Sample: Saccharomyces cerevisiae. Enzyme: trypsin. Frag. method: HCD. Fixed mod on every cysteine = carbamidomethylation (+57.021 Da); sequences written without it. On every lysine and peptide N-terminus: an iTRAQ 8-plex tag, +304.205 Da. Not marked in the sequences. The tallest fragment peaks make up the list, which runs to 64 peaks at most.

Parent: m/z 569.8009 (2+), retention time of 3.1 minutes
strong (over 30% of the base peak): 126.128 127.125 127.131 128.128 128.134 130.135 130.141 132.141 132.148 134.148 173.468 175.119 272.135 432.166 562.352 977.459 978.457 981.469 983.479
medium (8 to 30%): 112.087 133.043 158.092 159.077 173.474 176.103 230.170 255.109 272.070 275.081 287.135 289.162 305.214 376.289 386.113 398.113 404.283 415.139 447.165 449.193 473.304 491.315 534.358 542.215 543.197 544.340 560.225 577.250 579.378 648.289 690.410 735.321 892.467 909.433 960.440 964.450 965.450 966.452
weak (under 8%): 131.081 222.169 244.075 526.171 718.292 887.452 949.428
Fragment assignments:
ion	m/z
immonium R-17	112.087
immonium C(cam)	133.043
y1-17	158.092
y1	175.119
y2-17	272.135
internal SAQ	287.135
y2	289.162
intact tag	305.214
a1	376.289
b1	404.283
y3-17	432.166
internal SAQC	447.165
y3	449.193
b2-18	473.304
b2	491.315
a3	534.358
b3-18	544.340
y4-17	560.225
b3	562.352
y4	577.250
y5	648.289
b4	690.410
y6-17	718.292
y6	735.321
Candidates:
1) VSAQCNR (0.99)
PTMs: only the fixed ones | Molecular formula: C38[13C]7H79N16[15N]O15S | Explained intensity: 24% | Bonds covered: 6 of 6 | Protein's organism: Saccharomyces cerevisiae | Precursor neutral mass: 1137.587 Da